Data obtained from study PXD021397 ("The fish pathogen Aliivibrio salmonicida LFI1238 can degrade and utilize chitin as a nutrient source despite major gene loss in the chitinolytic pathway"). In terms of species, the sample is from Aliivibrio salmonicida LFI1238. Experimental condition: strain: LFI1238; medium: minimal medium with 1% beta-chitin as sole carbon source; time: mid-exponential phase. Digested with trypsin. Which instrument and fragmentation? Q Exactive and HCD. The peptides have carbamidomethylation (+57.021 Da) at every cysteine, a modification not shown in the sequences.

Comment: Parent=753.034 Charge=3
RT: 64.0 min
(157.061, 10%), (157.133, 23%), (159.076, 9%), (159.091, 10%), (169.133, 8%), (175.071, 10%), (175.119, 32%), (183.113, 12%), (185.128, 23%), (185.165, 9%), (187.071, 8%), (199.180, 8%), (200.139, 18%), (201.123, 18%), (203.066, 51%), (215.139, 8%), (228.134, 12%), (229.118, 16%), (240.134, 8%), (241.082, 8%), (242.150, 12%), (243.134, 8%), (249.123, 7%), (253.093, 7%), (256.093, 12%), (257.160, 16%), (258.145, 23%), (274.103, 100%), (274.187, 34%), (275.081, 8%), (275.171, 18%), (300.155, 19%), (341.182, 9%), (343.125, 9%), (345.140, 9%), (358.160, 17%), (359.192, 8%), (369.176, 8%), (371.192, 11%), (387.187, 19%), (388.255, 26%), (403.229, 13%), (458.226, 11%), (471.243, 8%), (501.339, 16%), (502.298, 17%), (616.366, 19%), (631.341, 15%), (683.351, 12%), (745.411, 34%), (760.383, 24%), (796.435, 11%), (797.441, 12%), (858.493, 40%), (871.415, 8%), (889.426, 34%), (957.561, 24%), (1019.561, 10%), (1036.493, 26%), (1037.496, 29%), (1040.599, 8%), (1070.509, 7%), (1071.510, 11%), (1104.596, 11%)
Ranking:
#1 SDALASDSATSFM[Oxidation]VIEDILQK: 99%
PTMs: oxidation on M13
Elemental formula: C96H157N23O37S
Theoretical neutral mass: 2256.0831 Da
Explained intensity: 47%
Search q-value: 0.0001
Protein's organism: Aliivibrio salmonicida
Order not shown by the fragments: S1-D2, S6-F12, Q20-K21
Fragment assignments:
ion	m/z
b3	274.103
b2	203.066
y7	858.493
y6	745.411
y3	388.255
y8	957.561
y2-NH3	258.145
internal DAL	300.155
y5	616.366
b4	387.187
y2	275.171
internal IED	358.160
y4	501.339
y2-H2O	257.160
b3-H2O	256.093
b5	458.226
y9	1104.596
internal DALA	371.192
a2	175.071
a4	359.192
y9-CH4SO	1040.599
b4-H2O	369.176
internal IEDI	471.243